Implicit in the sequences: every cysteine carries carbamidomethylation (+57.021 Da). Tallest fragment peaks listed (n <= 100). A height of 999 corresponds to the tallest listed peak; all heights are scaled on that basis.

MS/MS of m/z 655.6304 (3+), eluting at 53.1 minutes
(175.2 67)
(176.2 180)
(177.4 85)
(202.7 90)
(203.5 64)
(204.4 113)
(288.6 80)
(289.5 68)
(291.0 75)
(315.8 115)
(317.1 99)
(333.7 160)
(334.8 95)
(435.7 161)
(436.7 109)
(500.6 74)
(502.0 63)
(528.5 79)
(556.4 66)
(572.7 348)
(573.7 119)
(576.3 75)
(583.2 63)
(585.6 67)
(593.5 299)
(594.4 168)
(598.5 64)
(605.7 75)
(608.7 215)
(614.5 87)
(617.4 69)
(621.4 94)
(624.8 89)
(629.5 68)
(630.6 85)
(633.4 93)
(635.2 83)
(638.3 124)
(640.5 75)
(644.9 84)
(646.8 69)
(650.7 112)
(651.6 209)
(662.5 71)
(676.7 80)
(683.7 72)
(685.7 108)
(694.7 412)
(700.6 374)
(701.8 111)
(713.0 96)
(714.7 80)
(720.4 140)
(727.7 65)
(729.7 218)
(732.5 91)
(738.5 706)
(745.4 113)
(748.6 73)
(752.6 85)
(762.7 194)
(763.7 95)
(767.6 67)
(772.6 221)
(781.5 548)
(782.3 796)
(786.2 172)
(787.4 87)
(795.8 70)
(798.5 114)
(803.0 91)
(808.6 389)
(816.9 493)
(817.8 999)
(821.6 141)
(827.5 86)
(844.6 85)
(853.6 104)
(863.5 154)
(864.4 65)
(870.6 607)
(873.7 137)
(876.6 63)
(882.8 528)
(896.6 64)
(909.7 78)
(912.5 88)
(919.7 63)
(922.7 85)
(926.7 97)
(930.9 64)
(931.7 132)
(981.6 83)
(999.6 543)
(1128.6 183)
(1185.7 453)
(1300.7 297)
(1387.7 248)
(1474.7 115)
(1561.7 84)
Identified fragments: [(175.2, "y1"), (593.5, "y10++"), (633.4, "b13++"), (650.7, "y11++"), (694.7, "y12++"), (700.6, "y5"), (701.8, "y5 isotope"), (781.5, "y14++"), (816.9, "y15++"), (870.6, "y7"), (882.8, "y16++"), (981.6, "y8-H2O"), (999.6, "y8"), (1128.6, "y9"), (1185.7, "y10"), (1300.7, "y11"), (1387.7, "y12"), (1474.7, "y13"), (1561.7, "y14")]
Leading candidate: NSMASSSDGEEGLQHFLR
Match probability: 99%
Modifications: none
Molecular formula: C80H125N25O31S
Precursor mass error: -0.0 ppm
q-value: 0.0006
Protein: Popeye domain-containing protein 1 isoform X1 (POPDC1, A0A6J0SH70)
Organism: Pogona vitticeps
Residues the ladder does not order: N1-S2, G12-L13, Q14-L17

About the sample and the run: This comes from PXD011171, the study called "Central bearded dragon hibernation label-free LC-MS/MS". The sample is from Pogona vitticeps. Tissue homogenized in RIPA buffer with protease inhibitors, trypsin digestion, nanoLC C18 60 min gradient, Orbitrap Fusion Lumos positive DDA, HCD with ion-trap MS2, label-free quantification, Mascot search. The proteins had been digested by trypsin. The instrument was Orbitrap Fusion Lumos. Fragment tolerance: 0.5 m/z.